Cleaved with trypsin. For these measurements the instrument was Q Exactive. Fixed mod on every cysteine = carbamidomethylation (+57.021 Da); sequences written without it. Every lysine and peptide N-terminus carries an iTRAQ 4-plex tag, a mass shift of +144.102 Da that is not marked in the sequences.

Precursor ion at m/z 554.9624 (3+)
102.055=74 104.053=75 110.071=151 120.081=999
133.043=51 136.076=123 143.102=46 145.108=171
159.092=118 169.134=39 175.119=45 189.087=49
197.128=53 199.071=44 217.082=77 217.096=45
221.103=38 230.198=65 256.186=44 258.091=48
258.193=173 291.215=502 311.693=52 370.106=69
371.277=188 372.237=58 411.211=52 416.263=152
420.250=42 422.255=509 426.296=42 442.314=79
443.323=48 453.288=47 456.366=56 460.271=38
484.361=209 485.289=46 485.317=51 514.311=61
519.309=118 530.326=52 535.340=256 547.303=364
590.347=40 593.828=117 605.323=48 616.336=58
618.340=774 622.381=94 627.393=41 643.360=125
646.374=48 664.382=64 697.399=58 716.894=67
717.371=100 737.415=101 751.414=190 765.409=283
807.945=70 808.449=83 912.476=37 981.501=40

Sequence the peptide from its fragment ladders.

Neutral precursor mass: 1661.865 Da, from m/z 554.9624 at charge 3+.

For the y series, read from the C-terminus and start from water plus a proton (19.018):
y1 291.215: +272.197 = K(+144.10)
y2 422.255: +131.040 = M
y3 535.340: +113.085 = L/I
y4 664.382: +129.042 = E
y5 751.414: +87.032 = S
What is left from the last y ion to MH+: 911.46 = a gap that this step does not resolve

Here is the b series, read from the N-terminus and starting from a proton (1.007):
b1 258.193: +257.186 = L/I with the terminal +144.10
b3 416.263: +158.070 = a gap that may be A + S, or G + T (this step gives no order)
b4 547.303: +131.040 = M
b5 618.340: +71.037 = A
b6 765.409: +147.069 = F
b7 912.476: +147.067 = F

Reading, N- to C-terminus: L{158.070}MAFFSELMK (unresolved stretches are given as masses). Read L as L or I.

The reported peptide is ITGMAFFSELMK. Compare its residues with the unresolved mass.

158.070 = TG (calculated 158.069)
Its calculated mass is 1661.876 Da, and the precursor gives 1661.865.

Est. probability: 0.90
Peak labels:
291.215	y(1)+
422.255	y(2)+
535.340	y(3)+
664.382	y(4)+
751.414	y(5)+
258.193	b(1)+
416.263	b(3)+
547.303	b(4)+
618.340	b(5)+
765.409	b(6)+
912.476	b(7)+
646.374	y(4)-H2O+
981.501	b(8)-H2O+
230.198	a(1)+
519.309	a(4)+
590.347	a(5)+
737.415	a(6)+
189.087	int(SE-CO)
199.071	int(SE-H2O)
217.082	int(SE)
102.055	imm. E
104.053	imm. M
120.081	imm. F
145.108	intact tag